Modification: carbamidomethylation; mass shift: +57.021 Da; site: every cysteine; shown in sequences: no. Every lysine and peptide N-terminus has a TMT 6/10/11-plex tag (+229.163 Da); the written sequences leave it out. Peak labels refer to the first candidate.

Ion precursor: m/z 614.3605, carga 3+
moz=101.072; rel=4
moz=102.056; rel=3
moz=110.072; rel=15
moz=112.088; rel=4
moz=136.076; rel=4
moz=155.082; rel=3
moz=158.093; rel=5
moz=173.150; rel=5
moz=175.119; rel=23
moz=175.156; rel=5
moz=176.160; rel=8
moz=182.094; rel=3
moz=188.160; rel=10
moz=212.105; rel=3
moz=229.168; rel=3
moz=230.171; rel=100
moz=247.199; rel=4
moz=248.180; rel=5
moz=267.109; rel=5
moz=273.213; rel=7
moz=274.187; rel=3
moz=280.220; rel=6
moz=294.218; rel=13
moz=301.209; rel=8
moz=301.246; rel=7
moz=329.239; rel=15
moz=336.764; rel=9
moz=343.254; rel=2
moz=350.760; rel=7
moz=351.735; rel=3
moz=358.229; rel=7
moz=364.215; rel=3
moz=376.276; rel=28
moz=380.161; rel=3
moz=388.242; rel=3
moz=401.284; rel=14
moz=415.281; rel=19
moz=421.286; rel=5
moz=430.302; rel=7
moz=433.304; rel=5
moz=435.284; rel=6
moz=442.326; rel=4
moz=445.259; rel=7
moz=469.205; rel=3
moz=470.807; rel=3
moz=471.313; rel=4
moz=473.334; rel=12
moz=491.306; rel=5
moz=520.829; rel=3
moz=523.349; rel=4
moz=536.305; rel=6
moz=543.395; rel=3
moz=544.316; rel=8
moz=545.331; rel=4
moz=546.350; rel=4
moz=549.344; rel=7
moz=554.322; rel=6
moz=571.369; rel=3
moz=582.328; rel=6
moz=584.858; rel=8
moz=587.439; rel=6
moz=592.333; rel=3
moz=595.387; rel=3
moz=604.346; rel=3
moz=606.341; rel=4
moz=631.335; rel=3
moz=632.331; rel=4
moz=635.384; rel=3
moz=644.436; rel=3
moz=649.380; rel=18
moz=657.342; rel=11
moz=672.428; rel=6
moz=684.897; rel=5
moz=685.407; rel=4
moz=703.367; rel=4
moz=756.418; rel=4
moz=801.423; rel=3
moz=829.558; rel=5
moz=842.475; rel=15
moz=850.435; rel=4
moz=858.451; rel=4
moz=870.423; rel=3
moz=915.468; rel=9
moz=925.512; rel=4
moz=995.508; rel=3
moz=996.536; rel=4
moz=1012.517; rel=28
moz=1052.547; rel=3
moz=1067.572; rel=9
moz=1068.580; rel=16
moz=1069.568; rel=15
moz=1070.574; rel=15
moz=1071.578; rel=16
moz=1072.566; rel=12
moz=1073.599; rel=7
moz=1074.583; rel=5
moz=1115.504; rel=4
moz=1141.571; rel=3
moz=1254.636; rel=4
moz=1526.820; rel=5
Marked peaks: 175.119 [y1 +R]; 274.187 [y2 +V]; 544.316 [y5 +AQA]; 801.423 [y8 +GAE]; 858.451 [y9 +G]; 915.468 [y10 +G]; 1012.517 [y11 +P]; 1141.571 [y12 +E]; 1254.636 [y13 +L]; 294.218 [b1++ +K]; 350.760 [b2++ +L]; 829.558 [b3 +E]; 415.281 [b3++]; 520.829 [b6++ +PGG]; 549.344 [b7++ +G]; 584.858 [b8++ +A]; 649.380 [b9++ +E]; 684.897 [b10++ +A]; 158.093 [y1-NH3]; 212.105 [int(PGG)]; 469.205 [int(PGGGAE)]; 101.072 [Q immonium]; 102.056 [E immonium]; 112.088 [R-NH3 immonium]; 230.171 [whole tag]
Best match: KLEPGGGAEAQAVR
Estimated confidence: 99%
Calculated mass: 1840.0572 Da | Mass error: +1.3 ppm | Protein: Filamin-C (FLNC, Q14315) | Species: Homo sapiens | Peptide ends: one end was not made by the enzyme | Order taken from the database: Q11-A12

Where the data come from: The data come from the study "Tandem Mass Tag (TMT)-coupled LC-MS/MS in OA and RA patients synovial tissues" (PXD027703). The sample is from Homo sapiens. The sample: run type: fraction series; material: synovial tissue; mixed groups: rheumatoid arthritis pools and osteoarthritis pools; extract: high pH reversed-phase peptide fraction. The peptides come from proteins digested with trypsin. The peptide ions were fragmented by HCD; the mass spectrometer was Q Exactive.